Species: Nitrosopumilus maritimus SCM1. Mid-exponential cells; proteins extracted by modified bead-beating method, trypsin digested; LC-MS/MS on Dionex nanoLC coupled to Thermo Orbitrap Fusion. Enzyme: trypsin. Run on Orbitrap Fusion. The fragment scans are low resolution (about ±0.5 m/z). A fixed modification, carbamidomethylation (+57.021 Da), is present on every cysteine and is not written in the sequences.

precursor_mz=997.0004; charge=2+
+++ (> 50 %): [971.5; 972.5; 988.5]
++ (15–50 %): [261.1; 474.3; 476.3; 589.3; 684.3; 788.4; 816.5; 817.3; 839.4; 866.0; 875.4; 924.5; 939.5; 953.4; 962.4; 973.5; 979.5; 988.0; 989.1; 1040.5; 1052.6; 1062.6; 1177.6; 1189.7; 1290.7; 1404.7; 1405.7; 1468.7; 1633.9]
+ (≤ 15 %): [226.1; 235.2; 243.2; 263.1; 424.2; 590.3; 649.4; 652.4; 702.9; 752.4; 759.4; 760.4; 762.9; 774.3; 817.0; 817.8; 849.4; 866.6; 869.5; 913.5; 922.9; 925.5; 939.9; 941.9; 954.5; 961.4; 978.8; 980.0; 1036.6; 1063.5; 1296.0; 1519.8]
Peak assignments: 261.1 = y2; 474.3 = y4; 816.5 = y7; 953.4 = y8; 1052.6 = y9; 1189.7 = y10; 1290.7 = y11; 1404.7 = y12; 759.4 = y13++; 866.0 = y15++; 939.5 = y16++; 263.1 = b2; 476.3 = b4; 1040.5 = b9; 1177.6 = b10; 1519.8 = b13; 760.4 = b13++; 1633.9 = b14; 243.2 = y2-H2O; 684.3 = y6-H2O; 924.5 = b8-NH3; 235.2 = a2; 589.3 = y5 or b5; 702.9 = y12++ or b12++; 988.0 = parent-H2O++; 954.5 = y8 iso1; 1405.7 = y12 iso1
Top hit: DFVNLNTHVHNIDNVNK
Certainty: almost certain
Other contenders: none in contention
Theoretical neutral mass: 1991.9813 Da
Precursor error: +2.5 ppm
Cleavages seen: 12 of 16
Source protein: D-alanine--D-alanine ligase (Nmar_1008, A9A3H2)
Location: 388-404
Organism: Nitrosopumilus maritimus
Stretches of unproven order: V3-N4, N11-D13, N16-K17